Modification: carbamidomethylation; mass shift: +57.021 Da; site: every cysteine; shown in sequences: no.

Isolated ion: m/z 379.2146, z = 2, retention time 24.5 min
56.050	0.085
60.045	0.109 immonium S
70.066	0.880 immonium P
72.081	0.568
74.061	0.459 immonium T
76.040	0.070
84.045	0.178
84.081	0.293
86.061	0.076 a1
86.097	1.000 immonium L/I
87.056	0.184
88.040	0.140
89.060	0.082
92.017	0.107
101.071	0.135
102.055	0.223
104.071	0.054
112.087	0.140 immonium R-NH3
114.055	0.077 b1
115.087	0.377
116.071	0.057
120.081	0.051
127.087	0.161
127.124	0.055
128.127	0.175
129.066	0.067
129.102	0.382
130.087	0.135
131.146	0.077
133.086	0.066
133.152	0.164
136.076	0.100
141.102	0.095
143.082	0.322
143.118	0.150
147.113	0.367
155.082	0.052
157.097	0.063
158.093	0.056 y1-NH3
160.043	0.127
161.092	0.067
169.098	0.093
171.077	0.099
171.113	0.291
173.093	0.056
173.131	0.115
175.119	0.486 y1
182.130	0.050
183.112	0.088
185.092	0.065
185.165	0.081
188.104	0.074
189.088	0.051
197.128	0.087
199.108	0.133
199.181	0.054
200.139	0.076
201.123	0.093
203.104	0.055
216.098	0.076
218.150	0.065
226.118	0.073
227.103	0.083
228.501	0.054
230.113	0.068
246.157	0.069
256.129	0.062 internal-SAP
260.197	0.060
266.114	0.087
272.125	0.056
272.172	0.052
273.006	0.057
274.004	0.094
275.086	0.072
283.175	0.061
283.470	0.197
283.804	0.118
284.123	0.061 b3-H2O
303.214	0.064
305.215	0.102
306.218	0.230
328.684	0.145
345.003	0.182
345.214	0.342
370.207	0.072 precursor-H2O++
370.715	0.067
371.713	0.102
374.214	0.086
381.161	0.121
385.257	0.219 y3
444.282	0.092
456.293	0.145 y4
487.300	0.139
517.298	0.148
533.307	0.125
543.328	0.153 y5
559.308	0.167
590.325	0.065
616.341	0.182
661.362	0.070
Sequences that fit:
1. (ac)-ATSAPLR, probability 98%
Molecular formula: C32H56N10O11; Theoretical neutral mass: 756.4130 Da; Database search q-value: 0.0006; Order not shown by the fragments: P5-L6

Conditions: The specimen is from Homo sapiens. Protease: trypsin. Spectra from Q Exactive HF, fragmentation method HCD.